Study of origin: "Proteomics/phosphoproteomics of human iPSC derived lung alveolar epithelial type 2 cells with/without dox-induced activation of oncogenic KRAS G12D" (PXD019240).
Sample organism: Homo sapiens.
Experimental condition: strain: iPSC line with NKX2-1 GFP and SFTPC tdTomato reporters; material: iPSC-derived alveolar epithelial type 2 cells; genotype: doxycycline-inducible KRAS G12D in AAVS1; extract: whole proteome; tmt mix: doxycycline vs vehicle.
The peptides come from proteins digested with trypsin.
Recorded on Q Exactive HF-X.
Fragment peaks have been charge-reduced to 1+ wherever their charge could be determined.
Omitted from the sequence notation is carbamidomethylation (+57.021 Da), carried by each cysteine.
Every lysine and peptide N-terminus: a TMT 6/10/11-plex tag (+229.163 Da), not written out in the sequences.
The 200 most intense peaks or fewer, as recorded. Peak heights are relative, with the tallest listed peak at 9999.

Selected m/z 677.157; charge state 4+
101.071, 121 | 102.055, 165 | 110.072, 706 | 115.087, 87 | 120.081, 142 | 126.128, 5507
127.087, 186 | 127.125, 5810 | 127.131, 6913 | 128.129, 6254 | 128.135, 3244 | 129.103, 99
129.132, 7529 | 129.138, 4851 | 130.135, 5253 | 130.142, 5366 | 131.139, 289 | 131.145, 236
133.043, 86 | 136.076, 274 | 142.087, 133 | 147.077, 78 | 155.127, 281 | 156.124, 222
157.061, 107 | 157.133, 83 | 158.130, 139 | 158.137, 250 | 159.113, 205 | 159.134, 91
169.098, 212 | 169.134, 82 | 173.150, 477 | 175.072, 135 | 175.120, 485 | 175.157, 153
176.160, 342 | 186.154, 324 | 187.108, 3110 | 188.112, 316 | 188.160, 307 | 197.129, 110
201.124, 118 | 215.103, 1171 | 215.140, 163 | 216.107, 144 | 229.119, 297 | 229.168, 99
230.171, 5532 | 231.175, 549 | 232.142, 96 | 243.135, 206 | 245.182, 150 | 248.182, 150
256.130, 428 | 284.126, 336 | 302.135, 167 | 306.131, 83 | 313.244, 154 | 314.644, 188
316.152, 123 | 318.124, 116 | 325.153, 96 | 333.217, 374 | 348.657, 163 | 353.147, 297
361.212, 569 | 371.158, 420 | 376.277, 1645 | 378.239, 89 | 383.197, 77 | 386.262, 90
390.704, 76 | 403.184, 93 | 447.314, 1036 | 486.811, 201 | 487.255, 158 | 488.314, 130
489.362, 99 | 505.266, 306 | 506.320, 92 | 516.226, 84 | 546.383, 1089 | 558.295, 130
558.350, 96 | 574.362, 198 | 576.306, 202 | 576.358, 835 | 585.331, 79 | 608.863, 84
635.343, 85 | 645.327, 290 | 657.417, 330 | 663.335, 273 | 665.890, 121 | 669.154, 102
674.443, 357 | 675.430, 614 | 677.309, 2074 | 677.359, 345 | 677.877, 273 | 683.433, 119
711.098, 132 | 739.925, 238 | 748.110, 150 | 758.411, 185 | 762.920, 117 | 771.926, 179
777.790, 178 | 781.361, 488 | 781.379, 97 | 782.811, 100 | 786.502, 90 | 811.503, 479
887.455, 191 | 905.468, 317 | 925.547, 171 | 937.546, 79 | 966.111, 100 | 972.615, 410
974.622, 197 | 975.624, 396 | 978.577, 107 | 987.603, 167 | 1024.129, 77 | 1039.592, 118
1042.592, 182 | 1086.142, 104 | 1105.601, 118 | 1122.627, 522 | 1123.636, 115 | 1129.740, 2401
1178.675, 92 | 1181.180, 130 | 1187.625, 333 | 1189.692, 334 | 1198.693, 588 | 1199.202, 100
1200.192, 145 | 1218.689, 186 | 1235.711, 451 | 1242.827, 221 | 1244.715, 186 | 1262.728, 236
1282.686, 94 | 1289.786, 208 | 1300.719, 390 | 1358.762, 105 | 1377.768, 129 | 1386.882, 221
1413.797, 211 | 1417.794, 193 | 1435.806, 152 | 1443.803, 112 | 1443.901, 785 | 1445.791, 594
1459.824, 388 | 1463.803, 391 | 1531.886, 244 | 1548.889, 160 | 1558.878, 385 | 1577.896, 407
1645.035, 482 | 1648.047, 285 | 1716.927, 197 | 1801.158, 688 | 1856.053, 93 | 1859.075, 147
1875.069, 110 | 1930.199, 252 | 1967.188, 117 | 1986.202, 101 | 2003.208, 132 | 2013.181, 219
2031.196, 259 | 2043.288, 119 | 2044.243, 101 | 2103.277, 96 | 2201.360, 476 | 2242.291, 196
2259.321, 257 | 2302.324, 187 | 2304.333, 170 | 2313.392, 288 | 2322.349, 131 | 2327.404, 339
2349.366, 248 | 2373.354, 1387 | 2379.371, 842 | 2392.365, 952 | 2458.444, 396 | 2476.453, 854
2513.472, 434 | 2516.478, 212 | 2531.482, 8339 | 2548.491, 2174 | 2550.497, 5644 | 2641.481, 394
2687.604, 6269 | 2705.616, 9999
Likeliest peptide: M[Oxidation]QASIEKGGSLPKVEAK, almost certain
Elemental formula: C108[13C]16H213N25[15N]4O34S | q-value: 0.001 | Source protein: Nucleophosmin (NPM1, P06748) | Position in protein: 251-267 | Precursor neutral mass: 2704.599 Da
Interpreted peaks:
mz,ion
101.071,imm Q
102.055,imm E
126.128,reporter
127.125,reporter
127.131,reporter
128.129,reporter
128.135,reporter
129.132,reporter
129.138,reporter
130.135,reporter
130.142,reporter
131.139,reporter
131.145,reporter
230.171,whole tag
231.175,whole tag isotope
376.277,y1
447.314,y2
487.255,b2-H2O
505.266,b2
558.295,b3-H2O
558.350,y3-H2O
576.306,b3
576.358,y3
635.343,a4
645.327,b4-H2O
657.417,y4-H2O
663.335,b4
675.430,y4
758.411,b5-H2O
887.455,b6-H2O
905.468,b6
1129.740,y6
1242.827,y7
1244.715,b7-H2O
1262.728,b7
1358.762,b9-H2O
1386.882,y9
1435.806,a10
1443.901,y10
1445.791,b10-H2O
1463.803,b10
1558.878,b11-H2O
1801.158,y11
1930.199,y12
1967.188,b13-CH4SO
2003.208,a13
2013.181,b13-H2O
2031.196,b13
2043.288,y13
2201.360,y15
2242.291,b15-NH3
2259.321,b15
2705.616,precursor